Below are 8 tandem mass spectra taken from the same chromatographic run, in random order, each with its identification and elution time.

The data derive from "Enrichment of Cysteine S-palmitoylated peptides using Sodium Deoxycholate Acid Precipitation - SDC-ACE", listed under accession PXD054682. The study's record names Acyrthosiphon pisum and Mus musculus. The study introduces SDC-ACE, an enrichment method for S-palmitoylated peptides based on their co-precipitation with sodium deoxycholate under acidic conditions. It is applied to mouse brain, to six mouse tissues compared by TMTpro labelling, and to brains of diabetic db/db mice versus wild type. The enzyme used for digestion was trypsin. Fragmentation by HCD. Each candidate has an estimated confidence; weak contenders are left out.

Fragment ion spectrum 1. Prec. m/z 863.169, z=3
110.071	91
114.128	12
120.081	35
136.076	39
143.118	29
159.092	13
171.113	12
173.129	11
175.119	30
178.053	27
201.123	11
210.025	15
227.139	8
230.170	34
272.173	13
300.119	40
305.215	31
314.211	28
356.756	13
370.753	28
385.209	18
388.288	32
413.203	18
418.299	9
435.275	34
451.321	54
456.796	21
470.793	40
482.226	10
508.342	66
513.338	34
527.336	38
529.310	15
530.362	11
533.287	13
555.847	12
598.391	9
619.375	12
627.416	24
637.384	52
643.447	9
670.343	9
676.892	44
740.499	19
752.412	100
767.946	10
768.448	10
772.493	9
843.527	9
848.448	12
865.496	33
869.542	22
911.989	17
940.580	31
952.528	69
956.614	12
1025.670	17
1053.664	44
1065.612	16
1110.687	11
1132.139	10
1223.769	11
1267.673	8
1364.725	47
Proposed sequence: GIPPK(tmtpro)IEALPSDISIDEGK(tmtpro)
P(correct): 99%
Other contenders: -
Annotated peaks: 143.118 [a2], 171.113 [b2], 300.119 [int. PSD], 305.215 [intact tag], 413.203 [int. LPSD], 451.321 [y1], 508.342 [y2], 555.847 [b8(2+)], 619.375 [y3-H2O], 627.416 [int. PPK(tmtpro)], 637.384 [y3], 643.447 [int. PK(tmtpro)I], 740.499 [int. IPPK(tmtpro)], 752.412 [y4], 772.493 [int. PK(tmtpro)IE], 843.527 [int. PK(tmtpro)IEA], 865.496 [y5], 869.542 [int. PPK(tmtpro)IE], 940.580 [int. PPK(tmtpro)IEA], 952.528 [y6], 956.614 [int. PK(tmtpro)IEAL], 1065.612 [y7], 1110.687 [b8], 1223.769 [b9], 1267.673 [y9], 1364.725 [y10]
RT: 81.1 min

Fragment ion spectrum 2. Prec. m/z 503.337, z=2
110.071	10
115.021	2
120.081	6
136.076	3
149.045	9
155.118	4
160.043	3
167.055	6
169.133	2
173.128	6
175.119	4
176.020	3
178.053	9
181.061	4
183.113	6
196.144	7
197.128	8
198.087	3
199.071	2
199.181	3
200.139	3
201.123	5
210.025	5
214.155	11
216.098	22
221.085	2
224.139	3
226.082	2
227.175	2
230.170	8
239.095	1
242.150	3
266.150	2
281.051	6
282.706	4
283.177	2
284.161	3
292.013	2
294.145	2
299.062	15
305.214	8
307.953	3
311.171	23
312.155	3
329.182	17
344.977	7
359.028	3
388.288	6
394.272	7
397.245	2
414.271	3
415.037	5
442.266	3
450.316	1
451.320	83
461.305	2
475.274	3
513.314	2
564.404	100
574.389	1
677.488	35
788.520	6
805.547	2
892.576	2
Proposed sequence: AGSLILK(tmtpro)
P(correct): 90%
Other contenders: -
Annotated peaks: 173.128 [int. SL-CO], 183.113 [int. SL-H2O], 198.087 [b3-H2O], 199.181 [int. LI-CO], 201.123 [int. SL], 216.098 [b3], 227.175 [int. LI], 305.214 [intact tag], 311.171 [b4-H2O], 329.182 [b4], 414.271 [a5], 442.266 [b5], 451.320 [y1], 564.404 [y2], 677.488 [y3]
RT: 53.7 min

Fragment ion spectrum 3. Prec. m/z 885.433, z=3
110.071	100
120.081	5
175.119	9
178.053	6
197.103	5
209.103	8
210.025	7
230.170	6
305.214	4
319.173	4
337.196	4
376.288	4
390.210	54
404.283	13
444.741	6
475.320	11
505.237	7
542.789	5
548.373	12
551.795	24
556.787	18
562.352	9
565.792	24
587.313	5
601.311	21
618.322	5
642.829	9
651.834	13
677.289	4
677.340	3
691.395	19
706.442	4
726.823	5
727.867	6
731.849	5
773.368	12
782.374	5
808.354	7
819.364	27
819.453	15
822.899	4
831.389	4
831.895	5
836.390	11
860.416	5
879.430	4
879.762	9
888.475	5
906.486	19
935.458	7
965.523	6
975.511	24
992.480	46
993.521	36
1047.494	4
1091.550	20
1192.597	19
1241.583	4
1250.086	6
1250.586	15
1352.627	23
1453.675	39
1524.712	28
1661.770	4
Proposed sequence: (tmtpro)-VASEQSSHATC(cam)TVGVW(diox)IDAGSR
P(correct): 90%
Other contenders: -
Annotated peaks: 110.071 [imm H], 175.119 [y1], 209.103 [int. HA], 305.214 [intact tag], 319.173 [y3], 376.288 [a1], 390.210 [y4], 404.283 [b1], 475.320 [b2], 505.237 [y5], 556.787 [b8-H2O(2+)], 562.352 [b3], 565.792 [b8(2+)], 601.311 [b9(2+)], 618.322 [y6], 642.829 [b10-H2O(2+)], 651.834 [b10(2+)], 691.395 [b4], 731.849 [b11(2+)], 773.368 [b12-H2O(2+)], 782.374 [b12(2+)], 819.364 [y7-NH3], 819.453 [b5], 822.899 [b13-H2O(2+)], 831.389 [y15(2+)], 831.895 [y15(2+)+i], 836.390 [y7], 860.416 [b14(2+)], 879.430 [precursor-H2O(3+)], 879.762 [precursor-NH3(3+)], 888.475 [b6-H2O], 906.486 [b6], 935.458 [y8], 965.523 [a7], 975.511 [b7-H2O], 992.480 [y9], 993.521 [b7], 1091.550 [y10], 1192.597 [y11], 1352.627 [y12], 1453.675 [y13], 1524.712 [y14], 1661.770 [y15]
RT: 62.4 min

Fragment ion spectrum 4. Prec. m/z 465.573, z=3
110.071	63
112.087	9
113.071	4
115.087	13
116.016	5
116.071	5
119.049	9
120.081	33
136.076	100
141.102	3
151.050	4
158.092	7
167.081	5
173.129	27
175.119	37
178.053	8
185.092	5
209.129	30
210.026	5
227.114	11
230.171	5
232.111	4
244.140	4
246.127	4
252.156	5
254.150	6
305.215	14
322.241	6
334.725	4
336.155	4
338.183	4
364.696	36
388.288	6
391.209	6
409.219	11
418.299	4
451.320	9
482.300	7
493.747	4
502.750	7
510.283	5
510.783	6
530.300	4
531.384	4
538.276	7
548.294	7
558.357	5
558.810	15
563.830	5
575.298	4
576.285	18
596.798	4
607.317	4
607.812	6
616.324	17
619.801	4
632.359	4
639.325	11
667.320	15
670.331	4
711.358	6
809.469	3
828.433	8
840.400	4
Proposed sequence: SRFFEYRAYR
P(correct): 99%
Other contenders: -
Annotated peaks: 112.087 [imm R-NH3], 120.081 [imm F], 136.076 [imm Y], 158.092 [y1-NH3], 175.119 [y1], 227.114 [b2-NH3], 244.140 [b2], 338.183 [y2], 364.696 [y5(2+)], 391.209 [b3], 409.219 [y3], 493.747 [b7(2+)], 502.750 [y7(2+)], 510.283 [a4], 538.276 [b4], 548.294 [y4-NH3], 576.285 [y8(2+)], 639.325 [a5], 667.320 [b5], 711.358 [y5-NH3], 840.400 [y6-NH3]
RT: 44.7 min

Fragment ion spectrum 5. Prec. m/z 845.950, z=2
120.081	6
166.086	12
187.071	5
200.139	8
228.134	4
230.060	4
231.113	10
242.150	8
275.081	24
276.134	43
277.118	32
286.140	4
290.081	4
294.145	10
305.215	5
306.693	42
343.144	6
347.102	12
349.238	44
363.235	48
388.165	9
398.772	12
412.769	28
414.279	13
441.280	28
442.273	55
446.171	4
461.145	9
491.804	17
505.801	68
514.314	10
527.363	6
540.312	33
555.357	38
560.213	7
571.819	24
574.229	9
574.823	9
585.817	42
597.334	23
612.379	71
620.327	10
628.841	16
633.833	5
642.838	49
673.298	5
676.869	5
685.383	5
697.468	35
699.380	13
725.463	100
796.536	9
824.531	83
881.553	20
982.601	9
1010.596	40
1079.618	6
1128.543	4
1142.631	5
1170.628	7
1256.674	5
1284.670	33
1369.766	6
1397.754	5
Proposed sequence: (tmtpro)-HLGIVGEC(cam)NIQF
P(correct): 99%
Other contenders: -
Annotated peaks: 120.081 [imm F], 166.086 [y1], 187.071 [int. GE], 200.139 [int. NI-CO], 228.134 [int. NI], 242.150 [int. IQ], 275.081 [int. C(cam)N], 276.134 [y2-H2O], 277.118 [y2-NH3], 286.140 [int. VGE], 290.081 [int. EC(cam)], 294.145 [y2], 305.215 [intact tag], 347.102 [int. GEC(cam)], 388.165 [int. C(cam)NI], 414.279 [a1], 441.280 [b6(2+)], 442.273 [b1], 446.171 [int. VGEC(cam)], 461.145 [int. GEC(cam)N], 505.801 [b7(2+)], 527.363 [a2], 555.357 [b2], 585.817 [b8(2+)], 612.379 [b3], 633.833 [b9-H2O(2+)], 642.838 [b9(2+)], 697.468 [a4], 699.380 [b10(2+)], 725.463 [b4], 796.536 [a5], 824.531 [b5], 881.553 [b6], 982.601 [a7], 1010.596 [b7], 1142.631 [a8], 1170.628 [b8], 1256.674 [a9], 1284.670 [b9], 1369.766 [a10], 1397.754 [b10]
RT: 79.8 min

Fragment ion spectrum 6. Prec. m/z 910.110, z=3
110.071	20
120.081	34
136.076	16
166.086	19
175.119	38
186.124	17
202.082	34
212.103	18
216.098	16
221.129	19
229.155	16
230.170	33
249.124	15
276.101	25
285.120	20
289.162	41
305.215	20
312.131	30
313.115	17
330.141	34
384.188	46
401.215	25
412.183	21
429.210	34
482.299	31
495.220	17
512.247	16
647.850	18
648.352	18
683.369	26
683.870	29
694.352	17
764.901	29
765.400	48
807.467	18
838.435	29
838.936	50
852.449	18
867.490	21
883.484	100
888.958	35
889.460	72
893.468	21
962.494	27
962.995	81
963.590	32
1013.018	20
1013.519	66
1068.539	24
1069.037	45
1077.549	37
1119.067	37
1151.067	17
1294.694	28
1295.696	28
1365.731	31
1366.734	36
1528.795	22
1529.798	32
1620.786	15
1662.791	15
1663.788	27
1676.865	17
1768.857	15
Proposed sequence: AGSNVM(ox)QTFTFYASEDK(tmtpro)LENR
P(correct): 99%
Other contenders: -
Annotated peaks: 120.081 [imm F], 136.076 [imm Y], 175.119 [y1], 216.098 [b3], 289.162 [y2], 305.215 [intact tag], 312.131 [b4-H2O], 313.115 [b4-NH3], 330.141 [b4], 401.215 [a5], 412.183 [b5-NH3], 429.210 [b5], 482.299 [y5(2+)], 512.247 [b6-CH4SO], 647.850 [y8(2+)], 648.352 [y8(2+)+i], 683.369 [y9(2+)], 683.870 [y9(2+)+i], 764.901 [y10(2+)], 765.400 [y10(2+)+i], 838.435 [y11(2+)], 838.936 [y11(2+)+i], 888.958 [y12(2+)], 889.460 [y12(2+)+i], 962.494 [y13(2+)], 963.590 [y5], 1013.018 [y14(2+)], 1068.539 [y15-NH3(2+)], 1069.037 [y15-NH3(2+)+i], 1294.694 [y8], 1295.696 [y8+i], 1365.731 [y9], 1366.734 [y9+i], 1528.795 [y10], 1529.798 [y10+i]
RT: 70.2 min

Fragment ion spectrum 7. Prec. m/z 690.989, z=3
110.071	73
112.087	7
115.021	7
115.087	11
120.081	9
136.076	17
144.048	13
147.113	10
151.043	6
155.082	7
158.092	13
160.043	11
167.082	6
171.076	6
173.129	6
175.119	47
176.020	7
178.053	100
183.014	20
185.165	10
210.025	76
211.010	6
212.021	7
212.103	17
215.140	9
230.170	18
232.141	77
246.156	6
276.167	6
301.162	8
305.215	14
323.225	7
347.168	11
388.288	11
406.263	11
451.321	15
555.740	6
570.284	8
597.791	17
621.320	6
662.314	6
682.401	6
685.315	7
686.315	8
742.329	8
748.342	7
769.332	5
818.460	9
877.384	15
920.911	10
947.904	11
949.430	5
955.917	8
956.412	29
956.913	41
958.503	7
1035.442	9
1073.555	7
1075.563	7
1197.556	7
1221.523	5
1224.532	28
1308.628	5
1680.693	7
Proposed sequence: (tmtpro)-TEC(cam)RDIDEC(cam)LQN(deam)GR
P(correct): 99%
Other contenders: -
Annotated peaks: 112.087 [imm R-NH3], 158.092 [y1-NH3], 175.119 [y1], 232.141 [y2], 305.215 [intact tag], 347.168 [y3], 406.263 [b1], 597.791 [b7(2+)], 662.314 [b8(2+)], 685.315 [precursor-NH3(3+)], 742.329 [b9(2+)], 748.342 [y6], 877.384 [y7], 949.430 [b5-NH3]
RT: 46.5 min

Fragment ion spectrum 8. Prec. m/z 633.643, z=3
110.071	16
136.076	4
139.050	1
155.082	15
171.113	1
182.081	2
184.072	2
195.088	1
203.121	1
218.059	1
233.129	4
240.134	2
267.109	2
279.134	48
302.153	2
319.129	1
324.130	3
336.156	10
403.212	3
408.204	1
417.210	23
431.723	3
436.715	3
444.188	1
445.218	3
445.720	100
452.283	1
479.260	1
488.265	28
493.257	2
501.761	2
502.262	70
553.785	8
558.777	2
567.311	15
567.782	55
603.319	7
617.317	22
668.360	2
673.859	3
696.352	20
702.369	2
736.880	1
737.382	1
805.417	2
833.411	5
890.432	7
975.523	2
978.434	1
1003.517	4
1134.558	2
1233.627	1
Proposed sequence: (tmtpro)-FDEHGIMVLGC(cam)GPY
P(correct): 99%
Other contenders: -
Annotated peaks: 110.071 [imm H], 136.076 [imm Y], 155.082 [int. GP], 171.113 [int. GI], 182.081 [y1], 195.088 [int. HG], 218.059 [int. GC(cam)], 267.109 [int. EH], 279.134 [y2], 302.153 [int. GIM], 324.130 [int. EHG], 336.156 [y3], 408.204 [b4-H2O(2+)], 417.210 [b4(2+)], 436.715 [b5-H2O(2+)], 445.720 [b5(2+)], 452.283 [b1], 493.257 [b6-H2O(2+)], 502.262 [b6(2+)], 558.777 [b7-H2O(2+)], 567.311 [b2], 567.782 [b7(2+)], 617.317 [b8(2+)], 668.360 [a3], 673.859 [b9(2+)], 696.352 [b3], 702.369 [b10(2+)], 805.417 [a4], 833.411 [b4], 890.432 [b5], 975.523 [a6], 1003.517 [b6], 1134.558 [b7], 1233.627 [b8]
RT: 85.4 min